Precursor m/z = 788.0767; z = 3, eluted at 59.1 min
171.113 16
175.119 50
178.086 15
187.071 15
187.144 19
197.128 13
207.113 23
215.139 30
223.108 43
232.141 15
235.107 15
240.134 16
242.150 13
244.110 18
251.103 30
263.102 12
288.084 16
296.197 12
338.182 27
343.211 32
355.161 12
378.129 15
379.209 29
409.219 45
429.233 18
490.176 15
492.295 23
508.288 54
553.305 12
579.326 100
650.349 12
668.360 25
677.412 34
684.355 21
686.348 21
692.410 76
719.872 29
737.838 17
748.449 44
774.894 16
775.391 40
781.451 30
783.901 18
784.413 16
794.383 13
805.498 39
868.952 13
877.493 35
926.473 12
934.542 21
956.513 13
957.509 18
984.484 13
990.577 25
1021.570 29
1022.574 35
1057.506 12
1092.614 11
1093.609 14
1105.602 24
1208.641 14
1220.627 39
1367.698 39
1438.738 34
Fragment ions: [(175.12, "y1 +R"), (338.18, "y2 +Y"), (409.22, "y3 +A"), (508.29, "y4 +V"), (579.33, "y5 +A"), (692.41, "y6 +L"), (805.50, "y7 +L"), (934.54, "y8 +E"), (1021.57, "y9 +S"), (1092.61, "y10 +A"), (215.14, "b2 +LT"), (429.23, "b4 +VD"), (668.36, "b7 +PAA"), (781.45, "b8 +L"), (197.13, "b2-H2O"), (296.20, "b3-H2O"), (650.35, "b7-H2O"), (187.14, "a2"), (240.13, "internal PAA"), (242.15, "internal AVA"), (355.16, "internal DPAA"), (1022.57, "y9 iso1"), (1093.61, "y10 iso1")]
Peptide: LTVDPAALTSDADASELLAVAYR
Probability correct: 0.99
PTMs: none
Calculated mass: 2361.2064 Da
Precursor mass error: +0.8 ppm
Share of listed intensity explained: 44%
Protein: Glutathionylspermidine synthase pre-ATP-grasp-like domain-containing protein (FRAAL4656, Q0RGT8)
Residues: 28-50
Protein's organism: Frankia alni
Likely co-fragmented peptide: YSFDDGLQAFDDLEAGKIFGR (3+, m/z 788.71): y2 232.14, b2 251.10, y3 379.21, y4 492.30, y6 677.41, y7 748.45, y8 877.49, y9 990.58, y10 1105.60, y11 1220.63, y12 1367.70, y13 1438.74

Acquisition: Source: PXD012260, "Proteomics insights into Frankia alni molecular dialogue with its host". The sample is from Frankia alni ACN14a. Sample details: strain: ACN14a. Cleaved with trypsin. Instrument: Q Exactive.